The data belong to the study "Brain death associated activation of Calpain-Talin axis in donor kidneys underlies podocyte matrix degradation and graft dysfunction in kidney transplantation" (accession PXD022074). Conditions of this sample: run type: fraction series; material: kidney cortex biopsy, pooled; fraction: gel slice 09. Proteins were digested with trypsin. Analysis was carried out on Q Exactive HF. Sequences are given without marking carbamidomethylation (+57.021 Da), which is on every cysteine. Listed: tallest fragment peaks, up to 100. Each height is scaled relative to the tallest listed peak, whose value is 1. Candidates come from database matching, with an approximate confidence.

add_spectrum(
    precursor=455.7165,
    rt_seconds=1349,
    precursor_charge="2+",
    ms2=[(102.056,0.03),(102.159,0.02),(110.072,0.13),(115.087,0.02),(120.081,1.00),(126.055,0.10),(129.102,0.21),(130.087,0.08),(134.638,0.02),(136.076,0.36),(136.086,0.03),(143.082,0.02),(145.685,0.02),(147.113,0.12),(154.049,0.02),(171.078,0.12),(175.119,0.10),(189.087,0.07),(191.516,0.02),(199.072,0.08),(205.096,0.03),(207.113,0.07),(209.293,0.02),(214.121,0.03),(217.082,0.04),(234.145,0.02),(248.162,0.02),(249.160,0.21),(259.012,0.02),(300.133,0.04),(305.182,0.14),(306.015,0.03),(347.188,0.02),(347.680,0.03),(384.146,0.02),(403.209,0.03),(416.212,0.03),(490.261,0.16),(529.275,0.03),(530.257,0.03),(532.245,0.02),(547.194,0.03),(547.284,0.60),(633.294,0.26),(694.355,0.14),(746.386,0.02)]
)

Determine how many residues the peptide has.
It has 9 residues.

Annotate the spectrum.
- 147.11: y(1)
- 248.16: y(2)
- 305.18: y(3)
- 490.26: y(5)
- 547.28: y(6)
- 694.36: y(7)
- 347.68: y(7)++
- 217.08: b(2)
- 129.10: y(1)-H2O
- 130.09: y(1)-NH3
- 416.21: y(4)-NH3
- 529.28: y(6)-H2O
- 530.26: y(6)-NH3
- 199.07: b(2)-H2O
- 102.06: a(1)
- 189.09: a(2)
- 205.10: int(FG)
- 300.13: int(GGQG)
- 120.08: imm(F)

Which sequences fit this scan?
ESFGGQGTK
Match confidence: near certain, 99%

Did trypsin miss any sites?
It has none.

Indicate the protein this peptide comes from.
WD repeat-containing protein 91 (WDR91, A4D1P6), residues 292 to 300.